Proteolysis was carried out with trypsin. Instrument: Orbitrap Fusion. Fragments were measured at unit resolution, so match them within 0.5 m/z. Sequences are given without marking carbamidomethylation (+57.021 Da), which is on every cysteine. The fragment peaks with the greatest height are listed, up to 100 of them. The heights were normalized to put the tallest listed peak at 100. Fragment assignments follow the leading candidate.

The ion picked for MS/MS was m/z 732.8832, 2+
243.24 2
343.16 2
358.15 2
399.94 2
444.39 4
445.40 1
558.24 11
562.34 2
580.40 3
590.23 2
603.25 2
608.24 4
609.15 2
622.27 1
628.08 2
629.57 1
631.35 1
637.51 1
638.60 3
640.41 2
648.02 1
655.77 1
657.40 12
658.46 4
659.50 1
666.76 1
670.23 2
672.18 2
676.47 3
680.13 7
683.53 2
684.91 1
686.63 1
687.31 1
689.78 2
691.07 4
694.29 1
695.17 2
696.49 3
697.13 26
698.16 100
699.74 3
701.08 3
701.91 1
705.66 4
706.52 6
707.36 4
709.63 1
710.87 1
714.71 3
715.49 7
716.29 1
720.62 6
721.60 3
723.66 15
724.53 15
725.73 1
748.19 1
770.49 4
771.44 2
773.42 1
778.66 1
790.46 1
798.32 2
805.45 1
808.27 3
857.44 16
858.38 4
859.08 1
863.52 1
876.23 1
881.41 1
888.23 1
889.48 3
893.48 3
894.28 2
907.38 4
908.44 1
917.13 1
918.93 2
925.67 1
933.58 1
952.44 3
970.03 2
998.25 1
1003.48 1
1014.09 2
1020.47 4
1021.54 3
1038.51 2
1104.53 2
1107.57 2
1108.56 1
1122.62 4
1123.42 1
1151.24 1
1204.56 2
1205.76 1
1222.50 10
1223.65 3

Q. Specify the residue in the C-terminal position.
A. It is lysine (K).

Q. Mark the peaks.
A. 343.16 = y3, 444.39 = y4, 445.40 = y4 13C, 558.24 = y5, 590.23 = b5-H2O, 608.24 = b5, 609.15 = b5 13C, 657.40 = y6, 658.46 = y6 13C, 676.47 = y12^2+, 723.66 = precursor-H2O^2+, 770.49 = y7, 771.44 = y7 13C, 808.27 = b7, 857.44 = y8, 858.38 = y8 13C, 889.48 = b8-H2O, 907.38 = b8, 908.44 = b8 13C, 1020.47 = y9, 1122.62 = b10, 1123.42 = b10 13C, 1222.50 = y11, 1223.65 = y11 13C

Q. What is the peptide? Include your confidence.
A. LEDSYSLVNTPVK
Reliability: secure, 99%

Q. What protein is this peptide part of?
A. PRC-barrel domain-containing protein (B2M23_07715, A0AAC9QTM1), residues 83 to 95.

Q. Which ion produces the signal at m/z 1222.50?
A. m/z 1222.50 is y11: the last 11 residues (DSYSLVNTPVK), charge 1+.

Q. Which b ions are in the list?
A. b5, b7, b8 and b10.

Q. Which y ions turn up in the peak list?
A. y3, y4, y5, y6, y7, y8, y9, y11 and y12.